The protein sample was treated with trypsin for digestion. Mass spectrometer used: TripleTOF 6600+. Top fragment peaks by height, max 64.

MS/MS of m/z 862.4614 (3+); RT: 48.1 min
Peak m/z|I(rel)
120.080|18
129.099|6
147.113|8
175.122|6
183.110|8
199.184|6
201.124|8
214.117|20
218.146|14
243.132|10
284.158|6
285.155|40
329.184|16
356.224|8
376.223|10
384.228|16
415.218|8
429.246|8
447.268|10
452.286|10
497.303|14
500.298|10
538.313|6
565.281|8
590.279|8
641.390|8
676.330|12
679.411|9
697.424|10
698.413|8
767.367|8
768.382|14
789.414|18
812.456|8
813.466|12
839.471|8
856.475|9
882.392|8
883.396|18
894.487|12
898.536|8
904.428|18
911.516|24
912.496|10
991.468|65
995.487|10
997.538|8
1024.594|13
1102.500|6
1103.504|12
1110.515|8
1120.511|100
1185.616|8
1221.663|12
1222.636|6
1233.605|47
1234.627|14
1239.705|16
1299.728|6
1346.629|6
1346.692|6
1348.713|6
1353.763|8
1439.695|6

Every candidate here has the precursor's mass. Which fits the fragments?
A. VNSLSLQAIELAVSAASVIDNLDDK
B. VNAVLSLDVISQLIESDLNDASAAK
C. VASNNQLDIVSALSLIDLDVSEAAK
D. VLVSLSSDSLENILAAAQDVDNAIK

B: VNAVLSLDVISQLIESDLNDASAAK. Series b and y, matched ions: 4 for A, 19 for B, 2 for C and 1 for D.

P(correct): 99%
Labelled peaks: y1 +K 147.113, y2 +A 218.146, y4 +SA 376.223, y7 +NDA 676.330, y8 +L 789.414, y9 +D 904.428, y10 +S 991.468, y11 +E 1120.511, y12 +I 1233.605, y13 +L 1346.692, b2 +VN 214.117, b3 +A 285.155, b4 +V 384.228, b5 +L 497.303, b7 +SL 697.424, b8 +D 812.456, b9 +V 911.516, b10 +I 1024.594, b12 +SQ 1239.705, y2-NH3 201.124, y5-H2O 429.246, y11-H2O 1102.500, y11-NH3 1103.504, y24-H2O++ 1234.627, b7-H2O 679.411, b9-NH3 894.487, b12-H2O 1221.663, internal IE 243.132, internal ISQ 329.184, internal SLDV 415.218